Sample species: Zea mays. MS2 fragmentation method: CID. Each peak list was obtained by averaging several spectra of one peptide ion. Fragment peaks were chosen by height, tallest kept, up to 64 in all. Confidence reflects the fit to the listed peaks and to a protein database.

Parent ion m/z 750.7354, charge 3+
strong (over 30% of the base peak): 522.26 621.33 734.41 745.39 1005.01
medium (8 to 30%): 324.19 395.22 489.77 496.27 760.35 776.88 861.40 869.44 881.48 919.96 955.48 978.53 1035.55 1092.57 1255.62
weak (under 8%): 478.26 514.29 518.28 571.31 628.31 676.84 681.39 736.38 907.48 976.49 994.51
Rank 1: QLVATGKPESFGGPFLVPSYR
Confidence: 0.99
Close rivals: none found
Modifications: none
Formula: C105H160N26O29
Calculated mass: 2249.1845 Da
Share of listed intensity explained: 82%
Residues whose order the peaks leave open: Q1-L2, G6-K7, P8-F11, P18-R21
Ion assignments: y4 at 522.26, y5 at 621.33, y6 at 734.41, y7 at 881.48, y8 at 978.53, y8++ at 489.77, y9 at 1035.55, y9++ at 518.28, y10 at 1092.57, y14++ at 776.88, y16++ at 869.44, y17++ at 919.96, y18++ at 955.48, y19++ at 1005.01, b3-NH3 at 324.19, b4-NH3 at 395.22, b5-NH3 at 496.27, b7-NH3 at 681.39, b9-NH3 at 907.48, b10-NH3 at 994.51, b13-NH3 at 1255.62, b13-NH3++ at 628.31, b14-NH3++ at 676.84